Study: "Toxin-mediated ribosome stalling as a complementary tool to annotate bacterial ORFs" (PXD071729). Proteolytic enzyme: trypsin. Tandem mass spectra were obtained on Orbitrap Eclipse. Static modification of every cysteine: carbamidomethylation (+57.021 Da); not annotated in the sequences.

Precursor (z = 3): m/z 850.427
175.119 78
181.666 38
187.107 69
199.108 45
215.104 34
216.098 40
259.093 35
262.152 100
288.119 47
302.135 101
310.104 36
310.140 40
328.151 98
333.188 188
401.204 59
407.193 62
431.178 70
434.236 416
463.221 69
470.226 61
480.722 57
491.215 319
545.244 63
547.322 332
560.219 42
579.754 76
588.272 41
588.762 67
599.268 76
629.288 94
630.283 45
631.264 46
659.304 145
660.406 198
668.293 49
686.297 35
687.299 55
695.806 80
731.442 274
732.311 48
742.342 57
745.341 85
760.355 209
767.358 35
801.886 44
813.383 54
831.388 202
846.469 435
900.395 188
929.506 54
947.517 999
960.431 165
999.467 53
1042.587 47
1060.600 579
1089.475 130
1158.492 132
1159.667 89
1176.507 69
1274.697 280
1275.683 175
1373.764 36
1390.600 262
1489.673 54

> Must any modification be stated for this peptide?
The answer is no.

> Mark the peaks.
y1+ +R at 175.119, y2+ +S at 262.152, y3+ +A at 333.188, y4+ +T at 434.236, y5+ +L at 547.322, y6+ +L at 660.406, y7+ +A at 731.442, y8+ +D at 846.469, y9+ +T at 947.517, y10+ +I at 1060.600, y11+ +V at 1159.667, y12+ +D at 1274.697, y13+ +V at 1373.764, b2+ +PT at 199.108, b3+ +E at 328.151, b4+ +Y at 491.215, b5+ +P at 588.272, b6+ +A at 659.304, b7+ +T at 760.355, b8+ +A at 831.388, b9+ +E at 960.431, b10+ +E at 1089.475, b11+ +S at 1176.507, b13+ +VD at 1390.600, b14+ +V at 1489.673, y9-H2O+ at 929.506, y10-H2O+ at 1042.587, b3-H2O+ at 310.140, b7-H2O+ at 742.342, b8-H2O+ at 813.383, b11-H2O+ at 1158.492, a4+ at 463.221, SV internal at 187.107, VD internal at 215.104, EE internal at 259.093, TDA internal at 288.119, TAE internal at 302.135, SVDV internal at 401.204, TAEE internal at 431.178, PATAE internal at 470.226, PATAEE internal at 599.268

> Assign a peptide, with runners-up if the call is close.
1. PTEYPATAEESVDVITDALLTASR, probability 0.99

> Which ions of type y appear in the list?
y1, y2, y3, y4, y5, y6, y7, y8, y9, y10, y11, y12 and y13.

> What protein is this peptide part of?
Probable transcriptional regulatory protein (Rv1404, P71672), residues 3 to 26.